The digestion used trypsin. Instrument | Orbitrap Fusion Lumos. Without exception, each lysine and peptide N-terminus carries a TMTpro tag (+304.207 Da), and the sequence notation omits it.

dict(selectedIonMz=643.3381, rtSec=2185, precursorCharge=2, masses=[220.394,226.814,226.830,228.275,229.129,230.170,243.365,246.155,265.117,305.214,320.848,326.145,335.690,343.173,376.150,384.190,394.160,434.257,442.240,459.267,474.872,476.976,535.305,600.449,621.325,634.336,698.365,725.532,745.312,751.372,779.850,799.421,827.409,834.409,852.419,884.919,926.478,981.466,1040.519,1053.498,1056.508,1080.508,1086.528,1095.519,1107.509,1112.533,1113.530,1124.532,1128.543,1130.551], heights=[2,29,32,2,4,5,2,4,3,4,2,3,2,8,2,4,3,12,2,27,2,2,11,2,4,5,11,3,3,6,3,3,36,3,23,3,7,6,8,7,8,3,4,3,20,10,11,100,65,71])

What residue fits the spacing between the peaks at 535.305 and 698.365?
The gap is 163.060, which matches tyrosine (Y), residue mass 163.063.

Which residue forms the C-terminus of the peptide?
It is arginine (R).

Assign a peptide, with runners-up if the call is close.
ETYEVNAR, 0.99

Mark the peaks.
ion	m/z
y2-NH3	229.129
y2	246.155
whole tag	305.214
y3-NH3	343.173
internal TYE-H2O	376.150
internal TYE	394.160
b1	434.257
y4-NH3	442.240
y4	459.267
b2	535.305
precursor-H2O++	634.336
b3	698.365
y6	751.372
b4	827.409
y7-H2O	834.409
y7	852.419
b5	926.478
b6	1040.519

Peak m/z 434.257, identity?
The ion b1 accounts for m/z 434.257: the first residue (E), charge 1+.

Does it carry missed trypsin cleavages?
No missed sites.

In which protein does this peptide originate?
Uncharacterized protein (Bd3066, Q6MIT2), residues 77 to 84.

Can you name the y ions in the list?
y2, y4, y6 and y7.